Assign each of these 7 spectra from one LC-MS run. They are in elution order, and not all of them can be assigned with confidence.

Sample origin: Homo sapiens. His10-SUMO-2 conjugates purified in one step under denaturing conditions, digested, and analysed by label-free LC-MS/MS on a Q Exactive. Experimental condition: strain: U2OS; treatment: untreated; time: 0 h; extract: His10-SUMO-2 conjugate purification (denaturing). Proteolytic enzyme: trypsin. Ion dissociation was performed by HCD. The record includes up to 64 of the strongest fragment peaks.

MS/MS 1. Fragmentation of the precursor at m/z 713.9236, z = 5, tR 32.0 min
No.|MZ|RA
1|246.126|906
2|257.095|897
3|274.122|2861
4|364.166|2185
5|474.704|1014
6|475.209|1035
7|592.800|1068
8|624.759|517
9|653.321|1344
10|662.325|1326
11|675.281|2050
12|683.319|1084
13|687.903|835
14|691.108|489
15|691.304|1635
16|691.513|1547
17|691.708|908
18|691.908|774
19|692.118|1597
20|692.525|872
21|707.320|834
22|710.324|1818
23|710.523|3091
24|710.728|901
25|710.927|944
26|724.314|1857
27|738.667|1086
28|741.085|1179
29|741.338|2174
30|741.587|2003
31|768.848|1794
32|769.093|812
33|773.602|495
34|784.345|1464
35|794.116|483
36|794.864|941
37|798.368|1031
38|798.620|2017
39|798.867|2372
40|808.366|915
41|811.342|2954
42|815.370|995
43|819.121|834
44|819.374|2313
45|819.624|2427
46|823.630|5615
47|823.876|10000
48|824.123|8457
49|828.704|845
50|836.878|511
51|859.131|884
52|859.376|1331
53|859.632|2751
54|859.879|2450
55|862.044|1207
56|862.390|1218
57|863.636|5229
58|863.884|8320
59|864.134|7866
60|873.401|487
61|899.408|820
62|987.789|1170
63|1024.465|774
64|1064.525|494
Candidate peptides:
- IC(cam)TTQHQLTMHIRQHN(deam)TDTGGADHSC(cam)SIC(cam)GK | 35%
- IC(cam)TTQHQLTMHIRQ(deam)HNTDTGGADHSC(cam)SIC(cam)GK | 20%
- IC(cam)TTQHQ(deam)LTMHIRQHNTDTGGADHSC(cam)SIC(cam)GK | 20%
- IC(cam)TTQHQLTMHIRQHNTDTGGADHSC(cam)SIC(cam)GK via the M+1 peak | 15%
- other | 10%
Protein: Ras-responsive element-binding protein 1 (RREB1, Q92766)
Position in protein: 74-104
Protein's organism: Homo sapiens
Peak assignments (top candidate):
246.126	a2
274.122	b2
364.166	y3
474.704	y8 2+
475.209	y8 2+ iso1
624.759	y12 2+
675.281	y13 2+
691.304	y30 5+
710.324	parent-H2O 5+
710.523	parent-NH3 5+
710.728	parent-NH3 5+ iso1
710.927	parent-NH3 5+ iso2
724.314	y6
741.338	b6
811.342	y7
862.044	y23 3+
873.401	b23 3+

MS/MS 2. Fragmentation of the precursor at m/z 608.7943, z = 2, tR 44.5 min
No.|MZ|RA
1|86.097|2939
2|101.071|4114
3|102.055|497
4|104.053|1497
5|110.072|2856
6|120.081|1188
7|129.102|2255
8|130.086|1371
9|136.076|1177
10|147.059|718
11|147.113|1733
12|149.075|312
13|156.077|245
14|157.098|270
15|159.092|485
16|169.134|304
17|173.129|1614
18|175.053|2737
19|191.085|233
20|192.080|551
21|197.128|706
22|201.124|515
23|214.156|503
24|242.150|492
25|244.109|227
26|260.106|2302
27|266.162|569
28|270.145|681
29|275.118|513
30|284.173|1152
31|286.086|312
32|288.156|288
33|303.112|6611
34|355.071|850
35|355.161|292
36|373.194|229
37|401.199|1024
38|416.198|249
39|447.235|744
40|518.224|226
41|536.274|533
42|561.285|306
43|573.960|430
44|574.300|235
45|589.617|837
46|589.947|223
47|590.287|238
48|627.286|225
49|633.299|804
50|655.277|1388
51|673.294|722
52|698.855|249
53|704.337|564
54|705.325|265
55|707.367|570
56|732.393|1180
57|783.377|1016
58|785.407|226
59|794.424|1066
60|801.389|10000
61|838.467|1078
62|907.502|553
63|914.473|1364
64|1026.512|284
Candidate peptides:
- (carb)-MQLPAGEYHK | 99%
Cleavages seen: 8 of 9
Protein: Vitamin K-dependent gamma-carboxylase (GGCX, P38435)
Position in protein: 579-588
Protein's organism: Homo sapiens
Peak assignments:
86.097	imm(L/I)
101.071	imm(Q)
102.055	imm(E)
104.053	imm(M)
110.072	imm(H)
129.102	y1-H2O
130.086	y1-NH3
136.076	imm(Y)
147.059	a1
147.113	y1
175.053	b1
214.156	internal QL-CO
242.150	internal QL
266.162	y2-H2O
275.118	a2
284.173	y2
286.086	b2-NH3
303.112	b2
355.161	internal PAGE
401.199	y7 2+
416.198	b3
447.235	y3
518.224	internal PAGEY
633.299	y5
704.337	y6
783.377	y7-H2O
801.389	y7
914.473	y8

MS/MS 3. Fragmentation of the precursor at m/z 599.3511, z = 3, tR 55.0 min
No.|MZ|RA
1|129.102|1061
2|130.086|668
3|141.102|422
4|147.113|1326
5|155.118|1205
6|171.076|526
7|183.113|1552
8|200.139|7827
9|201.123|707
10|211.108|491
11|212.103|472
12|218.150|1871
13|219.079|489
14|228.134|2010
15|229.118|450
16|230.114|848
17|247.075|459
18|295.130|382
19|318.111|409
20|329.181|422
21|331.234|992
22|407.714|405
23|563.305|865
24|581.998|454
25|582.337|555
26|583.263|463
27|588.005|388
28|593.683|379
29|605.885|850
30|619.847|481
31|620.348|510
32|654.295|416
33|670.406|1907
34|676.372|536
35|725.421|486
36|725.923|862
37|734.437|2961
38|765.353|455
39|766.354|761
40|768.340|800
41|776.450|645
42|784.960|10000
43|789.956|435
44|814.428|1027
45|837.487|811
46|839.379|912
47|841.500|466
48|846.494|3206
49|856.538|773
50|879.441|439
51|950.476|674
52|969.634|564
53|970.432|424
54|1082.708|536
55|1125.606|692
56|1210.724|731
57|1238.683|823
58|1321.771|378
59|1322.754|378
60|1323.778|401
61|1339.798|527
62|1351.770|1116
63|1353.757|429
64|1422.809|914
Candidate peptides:
- NLTQEQLIRQQLLAK | 99%
Cleavages seen: 10 of 14
Protein: Pre-mRNA cleavage complex 2 protein Pcf11 (PCF11, O94913)
Position in protein: 197-211
Protein's organism: Homo sapiens
Peak assignments:
129.102	y1-H2O
130.086	y1-NH3
147.113	y1
200.139	a2
201.123	y2-NH3
211.108	b2-NH3
212.103	internal TQ-H2O
218.150	y2
228.134	b2
230.114	internal TQ
329.181	b3
331.234	y3
605.885	y10 2+
670.406	y11 2+
725.923	y12-NH3 2+
734.437	y12 2+
776.450	y13-NH3 2+
784.960	y13 2+
789.956	b13 2+
841.500	y14 2+
856.538	y7
1082.708	y9
1339.798	y11

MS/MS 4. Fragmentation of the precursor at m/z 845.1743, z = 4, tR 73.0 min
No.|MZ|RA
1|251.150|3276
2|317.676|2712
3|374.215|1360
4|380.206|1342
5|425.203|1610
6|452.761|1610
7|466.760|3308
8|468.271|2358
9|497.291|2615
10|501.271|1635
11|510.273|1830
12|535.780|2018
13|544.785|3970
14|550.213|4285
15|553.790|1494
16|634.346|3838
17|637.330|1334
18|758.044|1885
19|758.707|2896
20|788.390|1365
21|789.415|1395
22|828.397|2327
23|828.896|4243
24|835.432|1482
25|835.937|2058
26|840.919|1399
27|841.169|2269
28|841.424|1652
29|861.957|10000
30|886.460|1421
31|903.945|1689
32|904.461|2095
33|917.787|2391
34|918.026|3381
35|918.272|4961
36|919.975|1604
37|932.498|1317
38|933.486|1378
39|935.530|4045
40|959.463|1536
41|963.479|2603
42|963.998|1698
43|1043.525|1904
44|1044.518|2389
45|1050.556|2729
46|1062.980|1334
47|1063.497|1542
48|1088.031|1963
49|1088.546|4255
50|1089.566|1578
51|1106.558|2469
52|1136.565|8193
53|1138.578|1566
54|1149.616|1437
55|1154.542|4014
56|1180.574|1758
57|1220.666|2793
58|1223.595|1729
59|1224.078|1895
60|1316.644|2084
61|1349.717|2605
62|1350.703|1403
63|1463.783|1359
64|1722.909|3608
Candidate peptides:
- HLFVHIGQSSPSYSDPYLEAVDIRQIYDK | 99%
Cleavages seen: 16 of 28
Protein: Transcriptional enhancer factor TEF-3 (TEAD4, Q15561)
Position in protein: 245-273
Protein's organism: Homo sapiens
Peak assignments:
251.150	b2
317.676	b5 2+
374.215	b6 2+
380.206	b3-H2O
425.203	y3
466.760	b8 2+
468.271	y7 2+
497.291	b4
501.271	b9-H2O 2+
510.273	b9 2+
544.785	b10-H2O 2+
550.213	internal PSYSD
553.790	b10 2+
634.346	b5
637.330	b12-NH3 2+
758.044	y19 3+
828.397	b15 2+
828.896	b15 2+ iso1
840.919	parent-NH3 4+
841.169	parent-NH3 4+ iso1
841.424	parent-NH3 4+ iso2
861.957	y14 2+
932.498	b8
935.530	y7
1044.518	y17 2+
1050.556	y8
1088.031	y18 2+
1088.546	b10-H2O
1089.566	b10-NH3
1106.558	b10
1136.565	y19 2+
1149.616	y9
1220.666	y10
1223.595	y21 2+
1349.717	y11
1722.909	y14

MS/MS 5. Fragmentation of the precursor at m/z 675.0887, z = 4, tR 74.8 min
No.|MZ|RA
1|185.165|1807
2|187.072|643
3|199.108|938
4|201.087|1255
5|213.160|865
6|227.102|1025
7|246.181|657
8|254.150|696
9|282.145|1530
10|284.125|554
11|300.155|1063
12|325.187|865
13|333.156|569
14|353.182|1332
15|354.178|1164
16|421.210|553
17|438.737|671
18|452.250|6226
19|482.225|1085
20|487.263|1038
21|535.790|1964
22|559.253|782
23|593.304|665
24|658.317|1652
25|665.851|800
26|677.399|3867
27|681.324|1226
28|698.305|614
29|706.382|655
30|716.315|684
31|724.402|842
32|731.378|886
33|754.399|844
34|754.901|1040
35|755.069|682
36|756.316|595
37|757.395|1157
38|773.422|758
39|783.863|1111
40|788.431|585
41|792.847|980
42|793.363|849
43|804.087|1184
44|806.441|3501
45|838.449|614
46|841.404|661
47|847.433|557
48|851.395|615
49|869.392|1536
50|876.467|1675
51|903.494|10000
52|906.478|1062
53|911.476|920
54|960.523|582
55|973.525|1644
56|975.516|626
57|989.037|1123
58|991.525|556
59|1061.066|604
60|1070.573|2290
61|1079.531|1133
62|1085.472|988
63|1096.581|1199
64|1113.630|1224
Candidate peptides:
- EGLAESEPM(ox)IC(cam)HTLPLPEGFQVVK | 90%
Cleavages seen: 8 of 23
Protein: Transcriptional repressor CTCF (CTCF, P49711)
Position in protein: 145-168
Protein's organism: Homo sapiens
Peak assignments:
187.072	b2
199.108	internal EP-CO
201.087	internal AE
227.102	internal EP
246.181	y2
282.145	b3-H2O
284.125	internal PEG
300.155	b3
333.156	internal GFQ
353.182	b4-H2O
452.250	y8 2+
482.225	b5-H2O
559.253	internal PEGFQ
658.317	internal PEGFQV
677.399	y6
698.305	b7-H2O
716.315	b7
724.402	y13-NH3 2+
756.316	internal PM(ox)IC(cam)HT
788.431	y7-H2O
806.441	y7
903.494	y8
991.525	y17 2+
1113.630	y10

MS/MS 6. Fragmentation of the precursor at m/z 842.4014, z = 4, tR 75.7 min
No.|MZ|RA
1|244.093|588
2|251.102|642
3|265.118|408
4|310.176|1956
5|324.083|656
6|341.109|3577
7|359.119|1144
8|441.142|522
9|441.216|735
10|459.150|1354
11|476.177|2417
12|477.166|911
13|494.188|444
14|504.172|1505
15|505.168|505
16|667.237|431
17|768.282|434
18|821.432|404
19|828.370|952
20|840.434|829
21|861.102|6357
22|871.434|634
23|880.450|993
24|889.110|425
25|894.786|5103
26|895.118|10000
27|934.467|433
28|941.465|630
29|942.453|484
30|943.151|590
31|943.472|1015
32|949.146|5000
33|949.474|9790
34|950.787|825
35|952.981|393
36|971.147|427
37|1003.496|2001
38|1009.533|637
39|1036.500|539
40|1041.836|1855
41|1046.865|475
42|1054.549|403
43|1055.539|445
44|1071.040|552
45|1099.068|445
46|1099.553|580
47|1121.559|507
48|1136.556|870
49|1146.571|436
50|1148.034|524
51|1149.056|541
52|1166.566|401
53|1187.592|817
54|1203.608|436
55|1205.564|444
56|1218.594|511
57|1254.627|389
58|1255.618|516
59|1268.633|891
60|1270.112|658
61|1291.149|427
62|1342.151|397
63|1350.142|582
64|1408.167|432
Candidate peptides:
- ENDYYTPTGEFRVDREGSPVLLNC(cam)LMYK | 90%
Cleavages seen: 12 of 27
Protein: Dolichyl-diphosphooligosaccharide--protein glycosyltransferase subunit STT3A (STT3A, P46977)
Position in protein: 614-641
Protein's organism: Homo sapiens
Peak assignments:
244.093	b2
265.118	internal YT
310.176	y2
341.109	b3-H2O
359.119	b3
441.216	y3
504.172	b4-H2O
667.237	b5-H2O
768.282	b6-H2O
828.370	y6
840.434	y14 2+
861.102	y22 3+
894.786	y23 3+
895.118	y23 3+ iso1
941.465	y7
949.146	y24 3+
949.474	y24 3+ iso1
1003.496	y25 3+
1041.836	y26 3+
1054.549	y8
1099.068	y18 2+
1148.034	b20-H2O 2+
1270.112	b22 2+
1291.149	y22 2+

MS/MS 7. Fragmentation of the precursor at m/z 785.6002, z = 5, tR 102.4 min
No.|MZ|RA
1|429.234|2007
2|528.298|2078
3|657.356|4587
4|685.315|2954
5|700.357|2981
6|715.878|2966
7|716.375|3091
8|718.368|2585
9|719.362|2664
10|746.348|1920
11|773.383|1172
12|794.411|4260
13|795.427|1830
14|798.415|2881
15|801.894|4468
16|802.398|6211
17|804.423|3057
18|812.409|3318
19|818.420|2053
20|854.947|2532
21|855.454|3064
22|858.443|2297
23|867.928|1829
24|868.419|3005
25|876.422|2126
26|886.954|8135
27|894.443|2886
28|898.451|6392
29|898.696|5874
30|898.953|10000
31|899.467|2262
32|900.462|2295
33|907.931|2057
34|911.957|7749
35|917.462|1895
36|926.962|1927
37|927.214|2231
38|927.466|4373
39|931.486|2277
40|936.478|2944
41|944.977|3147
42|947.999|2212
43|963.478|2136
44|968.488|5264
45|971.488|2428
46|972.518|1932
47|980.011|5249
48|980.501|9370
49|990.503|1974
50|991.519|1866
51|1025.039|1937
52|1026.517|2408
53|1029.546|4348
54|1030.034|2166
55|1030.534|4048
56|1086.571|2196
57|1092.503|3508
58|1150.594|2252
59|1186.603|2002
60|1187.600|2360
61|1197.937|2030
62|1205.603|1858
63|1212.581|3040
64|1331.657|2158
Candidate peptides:
- VTLDVTMGTAC(cam)SFLQELVSVGLGDSRTGEM(ox)TVLGHVK | 90%
Cleavages seen: 13 of 36
Protein: DNA-directed RNA polymerase III subunit RPC4 (POLR3D, P05423)
Position in protein: 344-380
Protein's organism: Homo sapiens
Peak assignments:
429.234	b4
528.298	b5
715.878	y13 2+
716.375	y13 2+ iso1
773.383	y14 2+
801.894	y15 2+
802.398	y15 2+ iso1
854.947	y17-CH4SO 2+
855.454	y17-CH4SO 2+ iso1
858.443	y16 2+
886.954	y17 2+
900.462	b9-H2O
927.466	y18-H2O 2+
936.478	y18 2+
947.999	y19-CH4SO 2+
971.488	b10-H2O
980.011	y19 2+
1029.546	y9
1086.571	y10
1150.594	y22 2+
1187.600	y11
1205.603	y23-H2O 2+